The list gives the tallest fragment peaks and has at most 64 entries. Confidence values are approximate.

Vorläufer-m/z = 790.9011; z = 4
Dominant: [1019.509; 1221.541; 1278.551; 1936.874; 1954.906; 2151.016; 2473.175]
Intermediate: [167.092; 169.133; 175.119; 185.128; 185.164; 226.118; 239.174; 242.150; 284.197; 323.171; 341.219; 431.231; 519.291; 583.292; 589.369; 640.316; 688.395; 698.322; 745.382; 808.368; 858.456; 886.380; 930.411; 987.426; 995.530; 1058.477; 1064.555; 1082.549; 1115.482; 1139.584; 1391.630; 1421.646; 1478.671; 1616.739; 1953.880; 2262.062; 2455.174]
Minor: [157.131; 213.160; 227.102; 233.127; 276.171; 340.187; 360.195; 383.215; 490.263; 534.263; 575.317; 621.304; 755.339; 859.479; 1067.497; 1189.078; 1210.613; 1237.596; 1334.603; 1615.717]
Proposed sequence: LAVIQYPPQPVPELHSIYQTMDAEH(+57.02)AR - 0.40 / LAVIQYPPQPVPELHSIYQTMDAE(+57.02)HAR - 0.15 / LAVIQYPPQPVPELHSIYQTMD(+57.02)AEHAR - 0.10 / LAVIQYPPQPVPELHSIYQTM(+57.02)DAEHAR - 0.05
The doubt is over which residue is modified.
Observed mass: 3159.575 Da
Fragment assignments for the leading candidate: 157.13 (a2+), 175.12 (y1+), 185.13 (b2+), 185.16 (internal VI-CO), 213.16 (internal VI), 226.12 (internal PQ), 227.10 (internal PE), 242.15 (internal IQ), 284.20 (b3+), 323.17 (internal PPQ), 340.19 (internal PEL), 341.22 (internal VIQ), 519.29 (internal PPQPV), 640.32 (y5+), 688.40 (b6+), 755.34 (y6+), 808.37 (y13++), 886.38 (y7+), 987.43 (y8+), 1067.50 (y18-NH3++), 1115.48 (y9+), 1278.55 (y10+), 1391.63 (y11+), 1478.67 (y12+), 1615.72 (y13+), 1936.87 (y16-H2O+), 1954.91 (y16+), 2151.02 (y18+), 2262.06 (y19-NH3+), 2455.17 (y21-H2O+), 2473.18 (y21+)

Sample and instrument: Experimental condition: organism: Cuerna striata; material: spermatostyles (pooled from several males); extract: SDS-PAGE gel slice, in-gel tryptic digest; fraction: gel slice 4. Proteins were cut into peptides with trypsin. Run on Orbitrap Fusion Lumos.